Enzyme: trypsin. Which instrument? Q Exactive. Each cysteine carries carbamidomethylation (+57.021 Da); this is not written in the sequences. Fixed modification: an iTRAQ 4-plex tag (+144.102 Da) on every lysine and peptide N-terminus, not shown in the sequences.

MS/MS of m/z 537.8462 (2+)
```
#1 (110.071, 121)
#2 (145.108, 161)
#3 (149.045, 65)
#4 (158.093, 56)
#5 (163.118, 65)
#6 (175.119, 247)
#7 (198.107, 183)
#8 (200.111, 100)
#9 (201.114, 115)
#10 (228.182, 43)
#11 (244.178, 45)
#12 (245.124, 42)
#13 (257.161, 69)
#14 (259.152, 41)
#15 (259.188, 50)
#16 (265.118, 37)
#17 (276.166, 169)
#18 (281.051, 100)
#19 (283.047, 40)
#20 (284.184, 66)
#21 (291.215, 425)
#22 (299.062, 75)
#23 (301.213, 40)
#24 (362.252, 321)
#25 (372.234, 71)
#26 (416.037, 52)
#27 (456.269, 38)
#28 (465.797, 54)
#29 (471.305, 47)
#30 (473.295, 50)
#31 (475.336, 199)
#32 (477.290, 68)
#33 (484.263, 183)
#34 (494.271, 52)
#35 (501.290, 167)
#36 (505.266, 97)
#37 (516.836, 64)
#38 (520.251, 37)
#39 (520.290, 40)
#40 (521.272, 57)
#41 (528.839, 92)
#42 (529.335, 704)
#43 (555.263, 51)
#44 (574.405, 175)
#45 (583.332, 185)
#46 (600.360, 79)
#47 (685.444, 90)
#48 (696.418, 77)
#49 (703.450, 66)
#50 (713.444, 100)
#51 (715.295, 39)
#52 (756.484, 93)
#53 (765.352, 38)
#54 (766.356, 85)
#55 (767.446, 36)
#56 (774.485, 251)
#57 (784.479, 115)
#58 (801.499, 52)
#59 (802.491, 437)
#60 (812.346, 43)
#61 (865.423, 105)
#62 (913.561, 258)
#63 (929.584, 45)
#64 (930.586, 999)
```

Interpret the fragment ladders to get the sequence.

With m/z 537.8462 and charge 2+, the precursor has a neutral mass of 1073.678 Da.

y series read C-terminus first; origin at water plus a proton (19.018):
y1 291.215: +272.197 = K(+144.10)
y2 362.252: +71.037 = A
y3 475.336: +113.084 = L/I
y4 574.405: +99.069 = V
y5 703.450: +129.045 = E
y6 774.485: +71.035 = A
From the last y ion to the intact peptide (MH+): 300.20 = R with the terminal +144.10

Here is the b series, read from the N-terminus and starting from a proton (1.007):
b1 301.213: +300.206 = R with the terminal +144.10
b3 501.290: +200.077 = a gap that may be A + E (this step gives no order)
b4 600.360: +99.070 = V
b5 713.444: +113.084 = L/I
b6 784.479: +71.035 = A
From the final b ion to the whole peptide (MH+ minus water): 272.20 = K(+144.10)

Peptide: RAEVLAK | calculated mass: 1073.680 Da. The ladders do not distinguish L from I.

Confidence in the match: 0.98
Assigned peaks: 291.215 is y(1)+; 362.252 is y(2)+; 475.336 is y(3)+; 574.405 is y(4)+; 703.450 is y(5)+; 774.485 is y(6)+; 301.213 is b(1)+; 501.290 is b(3)+; 600.360 is b(4)+; 713.444 is b(5)+; 784.479 is b(6)+; 685.444 is y(5)-H2O+; 484.263 is b(3)-NH3+; 583.332 is b(4)-NH3+; 696.418 is b(5)-NH3+; 473.295 is a(3)+; 756.484 is a(6)+; 528.839 is parent-H2O++; 529.335 is parent-NH3++; 145.108 is cleaved tag